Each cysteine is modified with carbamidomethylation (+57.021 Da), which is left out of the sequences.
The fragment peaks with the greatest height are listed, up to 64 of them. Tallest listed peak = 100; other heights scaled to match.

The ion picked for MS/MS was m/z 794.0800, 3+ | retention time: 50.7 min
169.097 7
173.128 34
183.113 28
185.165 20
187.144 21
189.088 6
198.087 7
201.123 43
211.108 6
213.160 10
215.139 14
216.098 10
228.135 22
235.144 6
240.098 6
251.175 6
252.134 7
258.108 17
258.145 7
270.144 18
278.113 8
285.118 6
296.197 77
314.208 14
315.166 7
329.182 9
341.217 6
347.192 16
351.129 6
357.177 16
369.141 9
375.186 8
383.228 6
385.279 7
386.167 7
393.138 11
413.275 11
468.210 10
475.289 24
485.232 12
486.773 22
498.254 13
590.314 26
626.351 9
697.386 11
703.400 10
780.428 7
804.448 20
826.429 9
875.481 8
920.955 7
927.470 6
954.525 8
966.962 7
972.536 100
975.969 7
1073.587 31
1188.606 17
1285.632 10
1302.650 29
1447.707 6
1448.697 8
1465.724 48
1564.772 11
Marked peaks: 347.192 (y3+); 475.289 (y4+); 590.314 (y5+); 703.400 (y6+); 804.448 (y7+); 875.481 (y8+); 972.536 (y9+); 486.773 (y9++); 1073.587 (y10+); 1188.606 (y11+); 1302.650 (y12+); 1465.724 (y13+); 1564.772 (y14+); 201.123 (b2+); 314.208 (b3+); 413.275 (b4+); 258.145 (y2-H2O+); 329.182 (y3-H2O+); 954.525 (y9-H2O+); 1285.632 (y12-NH3+); 1447.707 (y13-H2O+); 1448.697 (y13-NH3+); 975.969 (y18-NH3++); 183.113 (b2-H2O+); 296.197 (b3-H2O+); 697.386 (b7-H2O+); 173.128 (a2+); 385.279 (a4+); 169.097 (PA internal); 185.165 (IV-CO internal); 187.144 (TI-CO internal); 189.088 (ST internal); 198.087 (QS-H2O internal); 213.160 (IV internal); 215.139 (TI internal); 216.098 (QS internal); 228.135 (VQ internal); 252.134 (TPA-H2O internal); 270.144 (TPA internal); 278.113 (YN internal); 315.166 (VQS internal); 341.217 (IVQ internal); 375.186 (SSTV internal); 383.228 (PATI internal); 393.138 (YND internal); 498.254 (PATID internal); 626.351 (PATIDK internal)
Matches:
* VTIVQSSTVYNDTPATIDKAEK - 0.85
* VTIVQSSTVYNDTPATLDKAEK - 0.15
The I/L forms fit the peaks equally well.
PTMs: none
Theoretical neutral mass: 2379.2169 Da
Precursor mass error: +0.5 ppm
Share of listed intensity explained: 86%
Bonds covered: 15 of 21
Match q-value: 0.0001
Neutral mass: 2379.218 Da

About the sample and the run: The enzyme used for digestion was trypsin. For these measurements the instrument was Q Exactive and fragmentation was done by HCD.